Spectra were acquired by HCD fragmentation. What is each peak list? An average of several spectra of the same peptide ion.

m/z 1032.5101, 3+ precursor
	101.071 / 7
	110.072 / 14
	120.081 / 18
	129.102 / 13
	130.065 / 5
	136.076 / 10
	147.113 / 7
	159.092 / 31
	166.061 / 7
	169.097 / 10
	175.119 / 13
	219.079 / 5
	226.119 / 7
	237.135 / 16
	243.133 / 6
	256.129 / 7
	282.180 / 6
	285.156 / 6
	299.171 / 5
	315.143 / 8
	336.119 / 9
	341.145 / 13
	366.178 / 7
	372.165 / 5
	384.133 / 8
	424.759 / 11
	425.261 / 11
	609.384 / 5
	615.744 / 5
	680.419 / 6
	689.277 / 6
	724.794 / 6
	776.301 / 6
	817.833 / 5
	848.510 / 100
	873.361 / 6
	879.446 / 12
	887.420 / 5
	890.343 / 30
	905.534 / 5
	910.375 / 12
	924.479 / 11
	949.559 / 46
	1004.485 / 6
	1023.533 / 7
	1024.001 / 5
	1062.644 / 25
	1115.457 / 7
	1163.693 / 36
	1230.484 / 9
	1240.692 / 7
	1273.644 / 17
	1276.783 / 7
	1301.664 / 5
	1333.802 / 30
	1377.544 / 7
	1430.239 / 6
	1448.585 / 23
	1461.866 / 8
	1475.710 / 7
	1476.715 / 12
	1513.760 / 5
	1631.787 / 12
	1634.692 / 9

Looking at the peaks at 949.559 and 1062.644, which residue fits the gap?
They sit 113.085 apart, and that matches leucine or isoleucine (L/I) (residue mass 113.084).

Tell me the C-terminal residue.
It is arginine (R).

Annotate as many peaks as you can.
175.119 -> y1 +R, 425.261 -> y3 +HI, 609.384 -> y5 +AI, 680.419 -> y6 +A, 848.510 -> y8 +PA, 424.759 -> y8++, 949.559 -> y9 +T, 1062.644 -> y10 +L, 1163.693 -> y11 +T, 1276.783 -> y12 +L, 1333.802 -> y13 +G, 1461.866 -> y14 +Q, 384.133 -> b3 +DMH, 776.301 -> b7, 890.343 -> b8 +N, 1115.457 -> b10 +PQ, 1230.484 -> b11 +D, 615.744 -> b11++, 1377.544 -> b12 +F, 689.277 -> b12++, 1448.585 -> b13 +A, 724.794 -> b13++, 1634.692 -> b14 +W, 817.833 -> b14++, 910.375 -> b16++ +QG, 873.361 -> b15-NH3++, 219.079 -> a2, 169.097 -> int(PA), 226.119 -> int(PQ), 299.171 -> int(QGL), 315.143 -> int(WQ), 341.145 -> int(PQD), 372.165 -> int(WQG), 101.071 -> immonium Q, 110.072 -> immonium H, 120.081 -> immonium F, 159.092 -> immonium W

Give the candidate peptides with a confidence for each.
DMHSGTFNPQDFAWQGLTLTPAAAIHIR
Conf.: very high
Runners-up: none

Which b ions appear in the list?
b3, b7, b8, b10, b11, b12, b13, b14 and b16.

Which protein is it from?
Iron-sulfur cluster assembly protein SufA (sufA, P77667), residues 2 to 29.

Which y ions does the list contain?
y1, y3, y5, y6, y8, y9, y10, y11, y12, y13 and y14.